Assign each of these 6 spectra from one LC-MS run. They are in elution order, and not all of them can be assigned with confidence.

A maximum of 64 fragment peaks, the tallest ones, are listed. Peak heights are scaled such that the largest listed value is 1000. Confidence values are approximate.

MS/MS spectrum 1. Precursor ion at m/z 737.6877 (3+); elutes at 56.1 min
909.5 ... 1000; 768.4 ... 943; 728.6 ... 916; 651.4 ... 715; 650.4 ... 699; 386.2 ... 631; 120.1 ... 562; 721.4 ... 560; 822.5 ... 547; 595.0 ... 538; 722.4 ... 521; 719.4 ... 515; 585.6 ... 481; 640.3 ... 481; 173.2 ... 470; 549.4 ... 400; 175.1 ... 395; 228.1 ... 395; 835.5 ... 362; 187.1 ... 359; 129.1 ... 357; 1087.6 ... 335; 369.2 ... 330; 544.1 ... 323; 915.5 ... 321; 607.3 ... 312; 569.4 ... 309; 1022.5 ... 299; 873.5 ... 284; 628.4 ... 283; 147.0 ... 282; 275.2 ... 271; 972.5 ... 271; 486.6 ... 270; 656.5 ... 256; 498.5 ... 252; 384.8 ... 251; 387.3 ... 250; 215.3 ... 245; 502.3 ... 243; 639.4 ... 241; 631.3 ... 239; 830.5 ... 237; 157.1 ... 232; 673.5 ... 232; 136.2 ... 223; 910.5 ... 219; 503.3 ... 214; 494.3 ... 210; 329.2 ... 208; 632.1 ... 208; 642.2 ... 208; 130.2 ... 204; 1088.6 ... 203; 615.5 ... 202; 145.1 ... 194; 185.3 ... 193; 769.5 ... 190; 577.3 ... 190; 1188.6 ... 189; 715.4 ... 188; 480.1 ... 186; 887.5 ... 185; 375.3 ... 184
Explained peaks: y1 175.1 | y2^2 145.1 | y3 386.2 | y4 549.4 | y4^2 275.2 | y5 650.4 | y6 721.4 | y7 822.5 | y8 909.5 | y9 1022.5 | b5 569.4 | b6 640.3 | b7 768.4 | b7^2 384.8 | b8 915.5 | b10 1087.6 | b10^2 544.1 | b11 1188.6 | b11^2 595.0 | b12^2 651.4 | y1-18 157.1 | y12-18^2 639.4 | a8 887.5 | imm F 120.1 | imm Y 136.2 | b7 isotope 769.5 | y8 isotope 910.5 | b10 isotope 1088.6
ID: PREDAAQFN(+0.98)GTLSTATYPNR with an M+1 precursor
Conf.: very likely, 90%
Theoretical neutral mass: 2209.0400 Da
Matched intensity: 52%
Protein's organism: Salmonella phage
Measured neutral mass: 2210.041 Da (M+1 peak)
Order not shown by the fragments: P1-A5, N9-G10

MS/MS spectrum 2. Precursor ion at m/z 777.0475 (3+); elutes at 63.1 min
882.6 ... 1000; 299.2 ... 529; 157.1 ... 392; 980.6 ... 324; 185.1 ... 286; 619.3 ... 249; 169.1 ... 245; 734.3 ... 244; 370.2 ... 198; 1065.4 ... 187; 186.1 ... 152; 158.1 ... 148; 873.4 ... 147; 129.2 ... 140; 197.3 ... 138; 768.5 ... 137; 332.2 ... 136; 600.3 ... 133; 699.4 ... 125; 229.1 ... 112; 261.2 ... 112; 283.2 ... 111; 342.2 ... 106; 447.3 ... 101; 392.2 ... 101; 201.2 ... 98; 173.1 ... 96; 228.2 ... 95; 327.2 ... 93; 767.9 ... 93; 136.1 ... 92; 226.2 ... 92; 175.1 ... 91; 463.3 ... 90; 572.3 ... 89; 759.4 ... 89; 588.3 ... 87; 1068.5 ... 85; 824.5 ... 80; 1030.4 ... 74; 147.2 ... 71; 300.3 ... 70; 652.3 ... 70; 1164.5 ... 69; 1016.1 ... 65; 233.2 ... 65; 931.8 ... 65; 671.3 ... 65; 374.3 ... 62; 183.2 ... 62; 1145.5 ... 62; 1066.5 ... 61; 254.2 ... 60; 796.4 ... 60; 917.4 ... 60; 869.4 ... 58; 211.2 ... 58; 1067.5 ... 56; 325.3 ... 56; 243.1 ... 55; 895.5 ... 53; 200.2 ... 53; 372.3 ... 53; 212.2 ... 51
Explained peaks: y1 147.2 | y3 332.2 | y4 447.3 | y6 619.3 | y7 734.3 | y10 1065.4 | y11 1164.5 | y14^2 768.5 | y16^2 882.6 | y17^2 931.8 | y18^2 980.6 | y19^2 1016.1 | b2 185.1 | b3 299.2 | b4 370.2 | y14-18^2 759.4 | y16-18^2 873.4 | a2 157.1 | a4 342.2 | imm Y 136.1 | y10 isotope 1066.5
ID: ALNAPVPMYAHVSMIN(+0.98)GDDGKK
Conf.: near certain, 98%
Theoretical neutral mass: 2328.1242 Da
Precursor mass error: -1.5 ppm
Matched intensity: 54%
Measured neutral mass: 2328.121 Da
Order not shown by the fragments: A1-L2, P7-M8, Y9-H11, S13-I15, G17-D18, G20-K21

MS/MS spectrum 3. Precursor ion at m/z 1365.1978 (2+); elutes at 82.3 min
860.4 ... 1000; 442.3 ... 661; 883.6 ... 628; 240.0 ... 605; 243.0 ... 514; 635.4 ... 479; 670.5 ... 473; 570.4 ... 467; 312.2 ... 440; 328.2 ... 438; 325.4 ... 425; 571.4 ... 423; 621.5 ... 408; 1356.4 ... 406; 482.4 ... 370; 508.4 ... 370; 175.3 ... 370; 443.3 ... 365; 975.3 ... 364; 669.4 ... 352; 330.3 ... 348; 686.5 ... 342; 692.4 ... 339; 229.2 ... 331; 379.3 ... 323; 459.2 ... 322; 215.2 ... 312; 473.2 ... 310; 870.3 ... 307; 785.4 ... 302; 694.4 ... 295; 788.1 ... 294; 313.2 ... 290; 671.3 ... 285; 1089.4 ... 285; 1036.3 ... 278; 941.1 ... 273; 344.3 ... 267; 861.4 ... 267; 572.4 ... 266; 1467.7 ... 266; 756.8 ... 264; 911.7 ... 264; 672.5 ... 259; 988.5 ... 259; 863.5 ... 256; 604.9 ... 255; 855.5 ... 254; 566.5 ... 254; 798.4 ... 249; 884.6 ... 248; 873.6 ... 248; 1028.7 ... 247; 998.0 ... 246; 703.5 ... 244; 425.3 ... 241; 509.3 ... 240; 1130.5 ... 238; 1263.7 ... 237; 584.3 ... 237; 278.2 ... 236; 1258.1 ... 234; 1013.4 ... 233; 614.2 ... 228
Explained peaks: y2 278.2 | y3 379.3 | y4 508.4 | y5 621.5 | y6 692.4 | y8 860.4 | y9 988.5 | y22^2 1258.1 | b2 215.2 | b3 312.2 | b7 785.4 | b11 1263.7 | b4-18 425.3 | parent-18^2 1356.4 | y8 isotope 861.4
ID: ITPMVN(+0.98)QVELHPYFAQPAALETMK
Conf.: toss-up, 40%
Other contenders: ITPMVNQVELHPYFAQPAALETMK with an M+1 precursor (long shot, 25%); ITPMVNQ(+0.98)VELHPYFAQPAALETMK (long shot, 20%)
The 1 Da shift has two readings: isotope or deamidation.
Measured neutral mass: 2728.381 Da

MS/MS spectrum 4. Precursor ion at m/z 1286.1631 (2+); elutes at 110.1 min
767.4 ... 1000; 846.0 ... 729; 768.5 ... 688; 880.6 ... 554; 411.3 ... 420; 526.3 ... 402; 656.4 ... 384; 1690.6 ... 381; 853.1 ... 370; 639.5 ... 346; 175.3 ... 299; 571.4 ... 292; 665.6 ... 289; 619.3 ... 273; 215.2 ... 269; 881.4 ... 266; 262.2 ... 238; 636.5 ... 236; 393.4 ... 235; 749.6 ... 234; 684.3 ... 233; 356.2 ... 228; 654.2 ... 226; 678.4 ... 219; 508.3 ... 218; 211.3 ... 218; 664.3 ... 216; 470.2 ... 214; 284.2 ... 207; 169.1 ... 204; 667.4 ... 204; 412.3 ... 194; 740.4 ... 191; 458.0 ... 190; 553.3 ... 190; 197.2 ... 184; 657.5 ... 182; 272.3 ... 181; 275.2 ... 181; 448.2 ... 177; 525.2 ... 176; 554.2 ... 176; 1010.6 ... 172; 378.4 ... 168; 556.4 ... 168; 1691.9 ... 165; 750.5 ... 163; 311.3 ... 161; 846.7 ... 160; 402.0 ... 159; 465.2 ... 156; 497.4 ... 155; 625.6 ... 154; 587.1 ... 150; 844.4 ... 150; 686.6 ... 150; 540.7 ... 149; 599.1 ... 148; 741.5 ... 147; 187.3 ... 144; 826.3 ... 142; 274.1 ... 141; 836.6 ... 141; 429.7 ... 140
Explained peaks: y1 175.3 | y2 262.2 | y6 678.4 | y12^2 684.3 | y15 1690.6 | y15^2 846.0 | b2 211.3 | b4 411.3 | b6 639.5 | b7 767.4 | b8 880.6 | b4-18 393.4
ID: IPVTLDQIPPEMINAFIATEDSR with an M+1 precursor
Conf.: very likely, 90%
Theoretical neutral mass: 2569.3098 Da
Matched intensity: 31%
Measured neutral mass: 2570.312 Da (M+1 peak)
Order not shown by the fragments: I1-P2, V3-T4, L5-D6, P9-E11, M12-I17, A18-D21

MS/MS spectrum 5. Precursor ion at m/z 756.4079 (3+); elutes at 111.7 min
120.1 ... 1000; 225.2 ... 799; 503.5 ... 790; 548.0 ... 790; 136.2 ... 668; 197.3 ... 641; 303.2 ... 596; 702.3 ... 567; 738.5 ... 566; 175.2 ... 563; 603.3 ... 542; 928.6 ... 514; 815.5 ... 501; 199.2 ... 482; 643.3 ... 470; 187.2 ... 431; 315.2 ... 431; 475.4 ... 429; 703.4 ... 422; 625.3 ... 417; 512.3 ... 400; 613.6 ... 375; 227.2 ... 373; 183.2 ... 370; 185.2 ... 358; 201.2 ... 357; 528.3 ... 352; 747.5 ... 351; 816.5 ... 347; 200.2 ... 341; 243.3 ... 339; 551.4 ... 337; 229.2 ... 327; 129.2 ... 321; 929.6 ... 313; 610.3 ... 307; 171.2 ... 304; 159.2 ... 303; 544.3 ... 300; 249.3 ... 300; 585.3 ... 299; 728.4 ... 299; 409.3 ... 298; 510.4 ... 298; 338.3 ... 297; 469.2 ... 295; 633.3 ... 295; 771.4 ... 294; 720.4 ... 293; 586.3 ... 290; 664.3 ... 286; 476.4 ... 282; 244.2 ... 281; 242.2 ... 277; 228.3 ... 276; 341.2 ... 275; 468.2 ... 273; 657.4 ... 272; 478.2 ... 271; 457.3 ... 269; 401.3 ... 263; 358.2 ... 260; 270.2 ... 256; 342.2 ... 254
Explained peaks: none made
ID: unassigned
Measured neutral mass: 2266.202 Da

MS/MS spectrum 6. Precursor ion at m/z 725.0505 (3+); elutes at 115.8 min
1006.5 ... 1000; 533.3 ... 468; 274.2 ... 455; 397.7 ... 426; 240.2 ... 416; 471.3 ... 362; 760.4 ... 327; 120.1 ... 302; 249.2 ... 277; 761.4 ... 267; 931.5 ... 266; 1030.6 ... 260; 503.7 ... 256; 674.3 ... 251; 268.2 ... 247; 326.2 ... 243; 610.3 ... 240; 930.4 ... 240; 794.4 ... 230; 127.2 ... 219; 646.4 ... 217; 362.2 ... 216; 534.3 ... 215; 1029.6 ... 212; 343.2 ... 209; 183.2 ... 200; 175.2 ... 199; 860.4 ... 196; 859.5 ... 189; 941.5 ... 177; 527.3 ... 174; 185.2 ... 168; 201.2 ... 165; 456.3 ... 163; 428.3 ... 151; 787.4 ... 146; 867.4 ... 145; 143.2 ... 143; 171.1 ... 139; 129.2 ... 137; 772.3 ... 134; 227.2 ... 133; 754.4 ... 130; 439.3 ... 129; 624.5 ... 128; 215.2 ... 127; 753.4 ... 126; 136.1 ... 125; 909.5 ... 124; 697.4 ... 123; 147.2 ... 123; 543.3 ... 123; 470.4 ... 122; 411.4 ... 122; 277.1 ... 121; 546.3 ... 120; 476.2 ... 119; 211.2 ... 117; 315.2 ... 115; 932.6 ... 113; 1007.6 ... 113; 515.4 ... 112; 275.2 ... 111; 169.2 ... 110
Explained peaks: y1 147.2 | y5 546.3 | y8 909.5 | y9 1006.5 | y9^2 503.7 | b2 268.2 | b5 610.3 | b7 794.4 | b7^2 397.7 | b8 941.5 | b8^2 471.3 | y1-18 129.2 | a1 127.2 | a2 240.2 | imm F 120.1 | y9 isotope 1007.6
ID: (+57.02)-PIPNMLAM(+15.99)LLPSFEATNLK
Conf.: toss-up, 55%
Other contenders: PIPNM(+57.02)LAM(+15.99)LLPSFEATNLK (long shot, 5%); another sequence or form (toss-up, 40%)
Same sequence; the site is what is uncertain.
Measured neutral mass: 2172.130 Da

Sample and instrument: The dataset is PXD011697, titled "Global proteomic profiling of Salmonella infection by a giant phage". The material is from Salmonella phage SPN3US. Proteins were cut into peptides with trypsin. The instrument in this experiment was Orbitrap Fusion Lumos. MS2 resolution: low (0.5 m/z tolerance).